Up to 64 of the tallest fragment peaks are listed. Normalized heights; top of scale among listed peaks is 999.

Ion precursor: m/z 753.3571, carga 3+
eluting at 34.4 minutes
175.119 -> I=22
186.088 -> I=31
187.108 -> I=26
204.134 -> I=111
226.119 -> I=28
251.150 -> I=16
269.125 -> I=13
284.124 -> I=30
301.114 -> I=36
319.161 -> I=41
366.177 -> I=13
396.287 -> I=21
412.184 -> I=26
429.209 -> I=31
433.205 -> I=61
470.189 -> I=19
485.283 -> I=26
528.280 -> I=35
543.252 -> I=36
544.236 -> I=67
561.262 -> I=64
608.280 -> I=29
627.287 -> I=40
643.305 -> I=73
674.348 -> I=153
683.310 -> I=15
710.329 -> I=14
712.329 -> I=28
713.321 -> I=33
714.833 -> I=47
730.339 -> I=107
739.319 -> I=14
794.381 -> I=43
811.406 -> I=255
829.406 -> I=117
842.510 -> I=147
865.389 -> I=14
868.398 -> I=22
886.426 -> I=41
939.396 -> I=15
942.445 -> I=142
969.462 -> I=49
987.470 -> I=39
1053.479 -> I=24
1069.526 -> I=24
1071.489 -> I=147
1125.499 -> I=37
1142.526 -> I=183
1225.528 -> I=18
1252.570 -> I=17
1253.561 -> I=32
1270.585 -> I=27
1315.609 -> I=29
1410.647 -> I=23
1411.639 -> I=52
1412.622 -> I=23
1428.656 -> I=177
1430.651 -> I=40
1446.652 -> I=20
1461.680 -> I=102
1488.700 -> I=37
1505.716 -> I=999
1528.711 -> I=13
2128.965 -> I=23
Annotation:
187.108,y2-NH3
204.134,y2
226.119,b2-NH3
301.114,int NAD
412.184,b4-NH3
429.209,b4
528.280,b5
543.252,y5-NH3
627.287,y11-H2O++
643.305,b6
712.329,b7-H2O
730.339,b7
829.406,b8
886.426,b9
969.462,b10-H2O
987.470,b10
1125.499,y10-H2O
1253.561,y11-H2O
1411.639,y13-H2O
1412.622,y13-NH3
1528.711,y14
Rank 1: KNADVDSVGTQADM(ox)HLQNNGK
Estimated probability: 90%
Other contenders: none in contention
Modified residues: oxidation on M14
Precursor mass error: +4.5 ppm
Explained intensity: 23%
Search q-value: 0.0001
Protein match: Uncharacterized protein TP-0789 domain-containing protein (TPHV1_60063, A0A0B7H1H6)
Location: 32-52
Observed mass: 2257.049 Da

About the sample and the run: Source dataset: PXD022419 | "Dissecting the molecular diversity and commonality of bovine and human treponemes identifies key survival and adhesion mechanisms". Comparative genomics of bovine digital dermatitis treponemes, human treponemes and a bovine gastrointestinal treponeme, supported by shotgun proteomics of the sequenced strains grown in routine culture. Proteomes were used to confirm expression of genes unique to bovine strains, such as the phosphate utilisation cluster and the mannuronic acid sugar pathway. Experimental condition: organism: Treponema phagedenis; material: cell pellet. Digestion protease: trypsin. Instrument for these spectra: Q Exactive.